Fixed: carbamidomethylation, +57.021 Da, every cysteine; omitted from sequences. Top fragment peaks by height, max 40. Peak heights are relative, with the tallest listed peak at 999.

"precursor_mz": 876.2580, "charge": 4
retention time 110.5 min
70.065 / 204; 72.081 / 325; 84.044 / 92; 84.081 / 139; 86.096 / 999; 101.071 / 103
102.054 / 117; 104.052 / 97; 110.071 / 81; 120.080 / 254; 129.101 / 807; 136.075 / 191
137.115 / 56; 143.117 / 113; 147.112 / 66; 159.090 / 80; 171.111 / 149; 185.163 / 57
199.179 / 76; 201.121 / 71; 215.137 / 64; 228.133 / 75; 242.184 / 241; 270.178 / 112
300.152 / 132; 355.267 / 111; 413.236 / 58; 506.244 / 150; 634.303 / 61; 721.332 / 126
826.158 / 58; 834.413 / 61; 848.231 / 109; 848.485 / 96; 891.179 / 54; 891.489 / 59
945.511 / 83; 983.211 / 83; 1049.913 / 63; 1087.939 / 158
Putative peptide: LKLSILYPATTGRNFDEILRVVISLQLTAEK
ID confidence: 60%
Also possible: nothing close
Annotated peaks:
70.07,immonium P
72.08,immonium V
84.04,immonium E-H2O
84.08,immonium K-NH3
86.10,immonium L/I
101.07,immonium Q
102.05,immonium E
120.08,immonium F
129.10,y1-H2O
136.08,immonium Y
147.11,y1
201.12,LS internal
215.14,LT internal
242.18,b2
355.27,b3
945.51,y25+++
983.21,y26+++
1049.91,y28+++

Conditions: The origin of the sample is Homo sapiens. Recorded for this sample: strain: U2OS; material: cells; method: SILAC labelling, Q Exactive. Digestion enzyme: trypsin. Peptides were fragmented with HCD.